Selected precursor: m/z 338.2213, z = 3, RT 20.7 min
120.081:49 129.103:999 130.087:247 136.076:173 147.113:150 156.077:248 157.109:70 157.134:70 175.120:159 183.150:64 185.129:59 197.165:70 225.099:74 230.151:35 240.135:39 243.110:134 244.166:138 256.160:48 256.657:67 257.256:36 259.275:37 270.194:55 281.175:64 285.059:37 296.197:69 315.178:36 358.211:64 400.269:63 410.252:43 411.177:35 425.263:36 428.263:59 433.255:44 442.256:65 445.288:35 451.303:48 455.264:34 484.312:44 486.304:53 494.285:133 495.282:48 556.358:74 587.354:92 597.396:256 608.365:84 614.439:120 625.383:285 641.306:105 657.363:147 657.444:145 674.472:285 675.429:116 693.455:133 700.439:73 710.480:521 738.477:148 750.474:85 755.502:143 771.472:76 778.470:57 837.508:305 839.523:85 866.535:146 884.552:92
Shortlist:
1) KIALTKNPK	80%
2) KLALTKNPK	20%
Observed mass: 1011.642 Da
Assignments (top candidate): [(147.11, "y1"), (244.17, "y2"), (358.21, "y3"), (486.30, "y4"), (587.35, "y5"), (700.44, "y6"), (771.47, "y7"), (884.55, "y8"), (866.54, "b8"), (129.10, "y1-H2O"), (130.09, "y1-NH3"), (296.20, "b3-NH3"), (425.26, "b8-NH3++")]

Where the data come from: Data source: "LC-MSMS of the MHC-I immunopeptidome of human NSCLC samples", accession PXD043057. Sample species: Homo sapiens. Experimental condition: material: lung tumor tissue; clinical group: non-small cell lung carcinoma; extract: MHC class I immunoprecipitation (W6/32), eluted peptides. Digestion: none; peptides measured without protease treatment. The spectra were recorded on orbitrap.